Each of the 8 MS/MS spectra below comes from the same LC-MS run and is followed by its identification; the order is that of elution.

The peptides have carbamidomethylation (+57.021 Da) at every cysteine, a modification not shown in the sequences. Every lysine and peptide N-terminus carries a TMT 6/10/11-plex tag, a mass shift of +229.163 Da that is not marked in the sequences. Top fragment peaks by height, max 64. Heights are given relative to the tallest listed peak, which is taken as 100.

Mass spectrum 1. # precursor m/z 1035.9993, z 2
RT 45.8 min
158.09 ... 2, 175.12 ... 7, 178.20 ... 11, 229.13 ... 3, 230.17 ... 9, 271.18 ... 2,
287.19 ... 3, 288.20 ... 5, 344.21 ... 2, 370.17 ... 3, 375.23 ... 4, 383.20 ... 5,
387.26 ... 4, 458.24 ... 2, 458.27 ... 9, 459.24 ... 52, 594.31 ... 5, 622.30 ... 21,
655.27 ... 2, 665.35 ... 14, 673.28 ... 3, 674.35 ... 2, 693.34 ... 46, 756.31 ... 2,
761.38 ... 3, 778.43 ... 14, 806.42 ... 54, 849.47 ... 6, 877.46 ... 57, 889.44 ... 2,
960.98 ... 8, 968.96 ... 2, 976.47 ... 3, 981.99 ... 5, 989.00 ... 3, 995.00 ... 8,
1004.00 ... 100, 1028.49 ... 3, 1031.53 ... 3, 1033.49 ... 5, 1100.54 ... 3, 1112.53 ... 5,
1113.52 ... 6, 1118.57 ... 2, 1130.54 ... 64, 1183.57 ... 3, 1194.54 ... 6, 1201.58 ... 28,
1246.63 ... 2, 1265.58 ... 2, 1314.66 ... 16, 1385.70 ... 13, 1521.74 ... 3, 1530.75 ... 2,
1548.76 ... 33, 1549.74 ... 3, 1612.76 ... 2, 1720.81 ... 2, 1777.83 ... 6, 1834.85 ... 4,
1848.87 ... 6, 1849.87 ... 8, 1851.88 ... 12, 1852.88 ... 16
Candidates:
- GGDYALAPGSQSSEM(+15.99)SLR: firm
Modifications: oxidation on M15
Theoretical neutral mass: 2069.9891 Da
Explained intensity: 82%
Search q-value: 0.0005
Order taken from the database: P8-G9, S12-E14
Assignments: 158.09 [y1-NH3] | 175.12 [y1] | 230.17 [tag ion] | 271.18 [y2-NH3] | 287.19 [b1] | 288.20 [y2] | 344.21 [b2] | 370.17 [internal PGSQ] | 375.23 [y3] | 458.27 [y4-CH4SO] | 459.24 [b3] | 594.31 [a4] | 622.30 [b4] | 665.35 [a5] | 674.35 [y6-CH4SO] | 693.34 [b5] | 761.38 [y7-CH4SO] | 778.43 [a6] | 806.42 [b6] | 849.47 [a7] | 877.46 [b7] | 889.44 [y8-CH4SO] | 976.47 [y9-CH4SO] | 1004.00 [precursor-CH4SO²⁺] | 1031.53 [b9] | 1033.49 [y10-CH4SO] | 1118.57 [b10] | 1130.54 [y11-CH4SO] | 1194.54 [y11] | 1201.58 [y12-CH4SO] | 1246.63 [b11] | 1265.58 [y12] | 1314.66 [y13-CH4SO] | 1385.70 [y14-CH4SO] | 1521.74 [a14] | 1548.76 [y15-CH4SO] | 1549.74 [b14] | 1612.76 [y15] | 1720.81 [y17-CH4SO]

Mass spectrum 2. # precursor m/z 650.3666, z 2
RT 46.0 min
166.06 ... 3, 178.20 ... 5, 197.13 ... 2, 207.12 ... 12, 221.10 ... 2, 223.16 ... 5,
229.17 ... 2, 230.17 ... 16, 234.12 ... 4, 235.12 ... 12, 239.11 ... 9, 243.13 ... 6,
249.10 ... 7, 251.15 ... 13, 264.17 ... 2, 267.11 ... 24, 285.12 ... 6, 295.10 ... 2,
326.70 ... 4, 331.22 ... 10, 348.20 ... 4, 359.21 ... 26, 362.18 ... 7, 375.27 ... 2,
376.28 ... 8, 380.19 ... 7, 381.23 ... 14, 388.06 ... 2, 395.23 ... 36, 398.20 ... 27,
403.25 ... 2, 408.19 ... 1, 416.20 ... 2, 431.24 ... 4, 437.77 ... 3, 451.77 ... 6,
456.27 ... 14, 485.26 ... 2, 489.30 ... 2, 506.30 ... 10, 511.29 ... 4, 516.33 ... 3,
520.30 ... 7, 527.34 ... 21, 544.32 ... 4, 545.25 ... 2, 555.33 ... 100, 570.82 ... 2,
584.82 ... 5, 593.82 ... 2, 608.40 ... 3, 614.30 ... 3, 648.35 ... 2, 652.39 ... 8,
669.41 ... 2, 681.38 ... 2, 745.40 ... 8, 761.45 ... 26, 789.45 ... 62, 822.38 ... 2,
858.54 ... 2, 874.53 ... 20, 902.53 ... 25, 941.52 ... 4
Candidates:
- EPVPHLHEL: firm
Modifications: only the fixed ones
Theoretical neutral mass: 1298.7186 Da
Explained intensity: 85%
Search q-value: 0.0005
Order taken from the database: none
Assignments: 197.13 [internal PV] | 207.12 [internal PH-CO] | 223.16 [internal HL-CO] | 230.17 [tag ion] | 235.12 [internal PH] | 239.11 [internal HE-CO] | 243.13 [y2-H2O] | 249.10 [internal HE-H2O] | 251.15 [internal HL] | 267.11 [internal HE] | 331.22 [a1] | 348.20 [internal PHL] | 359.21 [b1] | 380.19 [y3-H2O] | 395.23 [b5²⁺] | 398.20 [y3] | 431.24 [internal PVPH] | 451.77 [b6²⁺] | 456.27 [b2] | 485.26 [internal PHLH] | 511.29 [y4] | 520.30 [b7²⁺] | 527.34 [a3] | 544.32 [internal PVPHL] | 555.33 [b3] | 584.82 [b8²⁺] | 614.30 [internal PHLHE] | 648.35 [y5] | 652.39 [b4] | 681.38 [internal PVPHLH] | 745.40 [y6] | 761.45 [a5] | 789.45 [b5] | 874.53 [a6] | 902.53 [b6] | 941.52 [y8]

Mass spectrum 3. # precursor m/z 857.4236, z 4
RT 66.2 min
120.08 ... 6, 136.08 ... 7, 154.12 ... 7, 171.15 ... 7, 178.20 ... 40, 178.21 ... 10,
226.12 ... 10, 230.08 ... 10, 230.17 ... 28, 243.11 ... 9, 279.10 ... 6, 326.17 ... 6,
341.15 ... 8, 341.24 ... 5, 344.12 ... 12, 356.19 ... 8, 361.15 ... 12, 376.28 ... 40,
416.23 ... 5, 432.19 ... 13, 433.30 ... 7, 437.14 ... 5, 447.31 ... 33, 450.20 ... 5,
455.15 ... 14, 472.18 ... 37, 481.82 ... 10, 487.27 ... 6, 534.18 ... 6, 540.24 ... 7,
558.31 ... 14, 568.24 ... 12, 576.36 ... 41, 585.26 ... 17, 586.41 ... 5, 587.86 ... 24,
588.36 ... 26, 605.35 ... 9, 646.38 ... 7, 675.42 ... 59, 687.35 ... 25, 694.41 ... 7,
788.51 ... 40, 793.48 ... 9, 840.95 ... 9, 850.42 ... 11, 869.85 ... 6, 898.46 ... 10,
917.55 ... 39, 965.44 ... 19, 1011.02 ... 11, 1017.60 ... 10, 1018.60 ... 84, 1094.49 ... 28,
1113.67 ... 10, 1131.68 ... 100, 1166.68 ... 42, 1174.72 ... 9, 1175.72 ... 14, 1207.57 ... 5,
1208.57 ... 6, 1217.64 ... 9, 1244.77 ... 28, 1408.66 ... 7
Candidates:
- DAAAEYDELAEPQDFQDDPDIVAFRK: good
Modifications: only the fixed ones
Theoretical neutral mass: 3425.6669 Da
Explained intensity: 24%
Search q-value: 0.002
Order taken from the database: D1-A2, A10-D18, P19-D20, I21-R25
Assignments: 120.08 [imm F] | 136.08 [imm Y] | 230.17 [tag ion] | 376.28 [y1] | 416.23 [b2] | 481.82 [y6²⁺] | 487.27 [b3] | 558.31 [b4] | 587.86 [y8²⁺] | 588.36 [y8²⁺ isotope] | 687.35 [b5] | 850.42 [b6] | 965.44 [b7] | 1094.49 [b8] | 1174.72 [y8] | 1207.57 [b9] | 1208.57 [b9 isotope]

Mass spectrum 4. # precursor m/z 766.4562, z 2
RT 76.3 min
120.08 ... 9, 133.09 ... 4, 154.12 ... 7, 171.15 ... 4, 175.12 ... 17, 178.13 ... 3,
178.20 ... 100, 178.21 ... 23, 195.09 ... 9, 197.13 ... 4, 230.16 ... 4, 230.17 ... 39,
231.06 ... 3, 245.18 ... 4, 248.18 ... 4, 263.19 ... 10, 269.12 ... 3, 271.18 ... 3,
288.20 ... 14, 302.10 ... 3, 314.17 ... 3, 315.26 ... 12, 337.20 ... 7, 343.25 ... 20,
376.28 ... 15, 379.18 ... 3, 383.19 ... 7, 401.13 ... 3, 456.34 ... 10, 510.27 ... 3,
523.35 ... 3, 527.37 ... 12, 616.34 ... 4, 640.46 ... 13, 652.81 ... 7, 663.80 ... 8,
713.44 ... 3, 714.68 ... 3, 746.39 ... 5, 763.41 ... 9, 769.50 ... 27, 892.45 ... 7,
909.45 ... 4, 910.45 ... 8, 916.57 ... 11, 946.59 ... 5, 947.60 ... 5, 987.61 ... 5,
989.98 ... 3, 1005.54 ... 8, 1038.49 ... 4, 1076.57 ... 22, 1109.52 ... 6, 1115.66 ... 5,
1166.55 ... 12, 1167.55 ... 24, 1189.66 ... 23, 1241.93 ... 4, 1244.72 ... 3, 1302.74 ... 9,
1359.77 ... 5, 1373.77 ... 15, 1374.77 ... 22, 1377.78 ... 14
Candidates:
- LLALEFAQELR: firm
Modifications: only the fixed ones
Theoretical neutral mass: 1530.8973 Da
Explained intensity: 42%
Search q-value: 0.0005
Order taken from the database: none
Assignments: 120.08 [imm F] | 175.12 [y1] | 230.17 [tag ion] | 271.18 [y2-NH3] | 288.20 [y2] | 314.17 [internal ALE] | 315.26 [a1] | 343.25 [b1] | 456.34 [b2] | 527.37 [b3] | 616.34 [y5] | 640.46 [b4] | 746.39 [y6-NH3] | 763.41 [y6] | 769.50 [b5] | 892.45 [y7] | 916.57 [b6] | 987.61 [b7] | 1005.54 [y8] | 1076.57 [y9] | 1115.66 [b8] | 1189.66 [y10] | 1244.72 [b9]

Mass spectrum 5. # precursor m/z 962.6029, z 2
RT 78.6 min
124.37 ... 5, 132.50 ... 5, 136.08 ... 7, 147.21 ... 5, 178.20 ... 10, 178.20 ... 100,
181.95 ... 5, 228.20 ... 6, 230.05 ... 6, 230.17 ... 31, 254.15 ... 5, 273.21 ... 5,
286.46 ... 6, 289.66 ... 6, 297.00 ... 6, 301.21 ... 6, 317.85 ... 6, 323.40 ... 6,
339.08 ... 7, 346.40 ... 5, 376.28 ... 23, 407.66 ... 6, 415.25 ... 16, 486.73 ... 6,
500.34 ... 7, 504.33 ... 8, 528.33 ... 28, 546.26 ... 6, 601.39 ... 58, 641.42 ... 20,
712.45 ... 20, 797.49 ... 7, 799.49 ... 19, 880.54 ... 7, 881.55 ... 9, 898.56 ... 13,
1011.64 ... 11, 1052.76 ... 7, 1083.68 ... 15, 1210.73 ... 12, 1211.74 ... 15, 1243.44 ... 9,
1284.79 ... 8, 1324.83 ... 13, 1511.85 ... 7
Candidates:
- ANLIASVLAQIPQK: firm
Modifications: only the fixed ones
Theoretical neutral mass: 1923.1923 Da
Explained intensity: 51%
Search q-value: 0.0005
Order taken from the database: A9-Q10
Assignments: 230.17 [tag ion] | 273.21 [a1] | 301.21 [b1] | 376.28 [y1] | 415.25 [b2] | 500.34 [a3] | 504.33 [y2] | 528.33 [b3] | 601.39 [y3] | 641.42 [b4] | 712.45 [b5] | 799.49 [b6] | 880.54 [b7-H2O] | 898.56 [b7] | 1011.64 [b8] | 1210.73 [b10] | 1211.74 [b10 isotope]

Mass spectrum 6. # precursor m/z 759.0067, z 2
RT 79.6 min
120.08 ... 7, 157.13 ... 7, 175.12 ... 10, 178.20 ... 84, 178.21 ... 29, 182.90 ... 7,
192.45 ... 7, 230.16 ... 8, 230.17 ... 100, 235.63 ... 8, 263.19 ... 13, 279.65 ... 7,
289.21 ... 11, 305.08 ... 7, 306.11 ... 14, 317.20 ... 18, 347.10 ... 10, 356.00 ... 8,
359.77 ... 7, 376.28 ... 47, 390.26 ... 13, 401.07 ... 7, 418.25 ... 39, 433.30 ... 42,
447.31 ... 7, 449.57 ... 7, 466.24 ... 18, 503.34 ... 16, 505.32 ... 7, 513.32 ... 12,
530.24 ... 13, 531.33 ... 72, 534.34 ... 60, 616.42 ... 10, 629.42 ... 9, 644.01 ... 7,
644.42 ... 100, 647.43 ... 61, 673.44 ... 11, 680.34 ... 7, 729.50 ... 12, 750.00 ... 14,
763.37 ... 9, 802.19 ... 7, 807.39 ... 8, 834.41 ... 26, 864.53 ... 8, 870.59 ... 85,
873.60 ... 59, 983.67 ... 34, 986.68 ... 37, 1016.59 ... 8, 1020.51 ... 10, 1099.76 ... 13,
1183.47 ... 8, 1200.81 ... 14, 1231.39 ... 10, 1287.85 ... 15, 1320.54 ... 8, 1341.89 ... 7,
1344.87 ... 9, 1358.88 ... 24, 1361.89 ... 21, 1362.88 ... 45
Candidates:
- STLLLLLTGK: firm
Modifications: only the fixed ones
Theoretical neutral mass: 1516.0006 Da
Explained intensity: 61%
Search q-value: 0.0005
Order taken from the database: none
Assignments: 230.17 [tag ion] | 289.21 [a1] | 317.20 [b1] | 376.28 [y1] | 390.26 [a2] | 418.25 [b2] | 433.30 [y2] | 503.34 [a3] | 513.32 [b3-H2O] | 531.33 [b3] | 534.34 [y3] | 616.42 [a4] | 629.42 [y4-H2O] | 644.42 [b4] | 647.43 [y4] | 750.00 [precursor-H2O²⁺] | 870.59 [b6] | 873.60 [y6] | 983.67 [b7] | 986.68 [y7] | 1099.76 [y8] | 1200.81 [y9]

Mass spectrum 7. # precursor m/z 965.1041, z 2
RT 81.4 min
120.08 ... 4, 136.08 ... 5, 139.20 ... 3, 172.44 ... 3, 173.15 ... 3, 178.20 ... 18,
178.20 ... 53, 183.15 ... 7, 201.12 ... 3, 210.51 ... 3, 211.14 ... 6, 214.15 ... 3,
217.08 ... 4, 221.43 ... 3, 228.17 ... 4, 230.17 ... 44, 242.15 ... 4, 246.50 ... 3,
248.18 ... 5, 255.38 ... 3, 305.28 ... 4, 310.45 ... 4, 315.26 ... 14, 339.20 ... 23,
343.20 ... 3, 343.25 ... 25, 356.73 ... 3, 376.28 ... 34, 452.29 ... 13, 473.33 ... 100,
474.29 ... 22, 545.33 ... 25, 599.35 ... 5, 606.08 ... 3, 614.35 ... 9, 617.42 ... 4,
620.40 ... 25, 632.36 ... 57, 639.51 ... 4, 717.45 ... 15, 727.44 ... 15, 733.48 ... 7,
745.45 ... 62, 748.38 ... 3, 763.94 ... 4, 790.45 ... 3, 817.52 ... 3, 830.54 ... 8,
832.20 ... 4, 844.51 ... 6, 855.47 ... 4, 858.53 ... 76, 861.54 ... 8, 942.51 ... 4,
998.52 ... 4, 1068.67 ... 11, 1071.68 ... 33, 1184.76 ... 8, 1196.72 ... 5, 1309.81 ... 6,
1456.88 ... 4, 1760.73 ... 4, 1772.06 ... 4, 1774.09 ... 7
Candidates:
- LMASLLPIQLFPK: firm
Modifications: only the fixed ones
Theoretical neutral mass: 1928.1939 Da
Explained intensity: 79%
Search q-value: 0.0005
Order taken from the database: P7-I8
Assignments: 120.08 [imm F] | 183.15 [internal LP-CO] | 201.12 [internal SL] | 211.14 [internal LP] | 214.15 [internal IQ-CO] | 230.17 [tag ion] | 242.15 [internal IQ] | 315.26 [a1] | 339.20 [internal PIQ] | 343.25 [b1] | 376.28 [y1] | 452.29 [internal LPIQ] | 473.33 [y2] | 474.29 [b2] | 545.33 [b3] | 599.35 [internal PIQLF] | 614.35 [b4-H2O] | 620.40 [y3] | 632.36 [b4] | 717.45 [a5] | 727.44 [b5-H2O] | 733.48 [y4] | 745.45 [b5] | 830.54 [a6] | 844.51 [y5-NH3] | 858.53 [b6] | 861.54 [y5] | 1068.67 [b8] | 1071.68 [y7] | 1184.76 [y8] | 1196.72 [b9] | 1309.81 [b10] | 1456.88 [b11]

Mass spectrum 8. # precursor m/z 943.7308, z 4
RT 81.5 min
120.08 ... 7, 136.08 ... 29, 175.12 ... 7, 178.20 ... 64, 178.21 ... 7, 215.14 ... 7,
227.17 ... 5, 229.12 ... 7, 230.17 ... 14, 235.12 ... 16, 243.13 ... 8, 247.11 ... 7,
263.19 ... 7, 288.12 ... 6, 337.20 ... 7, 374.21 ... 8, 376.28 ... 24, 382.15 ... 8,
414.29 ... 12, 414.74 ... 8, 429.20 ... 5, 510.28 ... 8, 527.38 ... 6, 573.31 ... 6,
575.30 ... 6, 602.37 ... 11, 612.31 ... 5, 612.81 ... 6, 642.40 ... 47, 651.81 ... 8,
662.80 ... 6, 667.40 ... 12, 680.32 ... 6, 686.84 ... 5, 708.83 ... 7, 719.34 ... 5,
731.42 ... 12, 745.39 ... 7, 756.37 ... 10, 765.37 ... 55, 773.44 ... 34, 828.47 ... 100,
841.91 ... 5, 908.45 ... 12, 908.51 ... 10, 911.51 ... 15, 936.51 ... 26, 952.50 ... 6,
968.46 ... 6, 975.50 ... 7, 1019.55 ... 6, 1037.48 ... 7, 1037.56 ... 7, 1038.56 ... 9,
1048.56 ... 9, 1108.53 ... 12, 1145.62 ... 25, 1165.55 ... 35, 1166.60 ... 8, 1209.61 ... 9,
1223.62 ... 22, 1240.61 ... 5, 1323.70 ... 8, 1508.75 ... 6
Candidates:
- AIIDMYTEGVADLEIM(+15.99)ILYYPHM(+15.99)PPEEK: firm
Modifications: oxidation on M16 and oxidation on M23
Theoretical neutral mass: 3770.8903 Da
Explained intensity: 59%
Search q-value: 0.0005
Order taken from the database: A1-I2, V10-D12, L13-Y19, P21-H22, P25-E27
Assignments: 136.08 [imm Y] | 215.14 [internal LE-CO] | 227.17 [internal II] | 229.12 [internal ID] | 230.17 [tag ion] | 235.12 [internal PH] | 243.13 [internal LE] | 288.12 [internal TEG] | 374.21 [internal IM(+15.99)I] | 376.28 [y1] | 382.15 [internal PHM(+15.99)] | 414.29 [b2] | 414.74 [y5²⁺] | 429.20 [internal ADLE] | 527.38 [b3] | 642.40 [b4] | 686.84 [y9²⁺] | 731.42 [y4] | 773.44 [b5] | 828.47 [y5] | 908.51 [a6] | 911.51 [y6-CH4SO] | 936.51 [b6] | 975.50 [y6] | 1019.55 [b7-H2O] | 1037.56 [b7] | 1038.56 [b7 isotope] | 1048.56 [y7-CH4SO] | 1145.62 [y8-CH4SO] | 1166.60 [b8] | 1209.61 [y8] | 1223.62 [b9] | 1508.75 [b12]

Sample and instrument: The sample under study is from Mus musculus. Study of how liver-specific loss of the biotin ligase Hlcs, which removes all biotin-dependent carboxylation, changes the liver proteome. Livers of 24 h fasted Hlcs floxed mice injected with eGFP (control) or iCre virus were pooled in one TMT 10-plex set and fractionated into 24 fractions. The sample: run type: fraction series; material: liver; genotype: Hlcs floxed; time: 24 h fasted; tmt mix: eGFP-injected control and iCre-injected Hlcs liver knockout; fraction: 22. enzyme=trypsin. Acquisition: HCD on Orbitrap Fusion Lumos.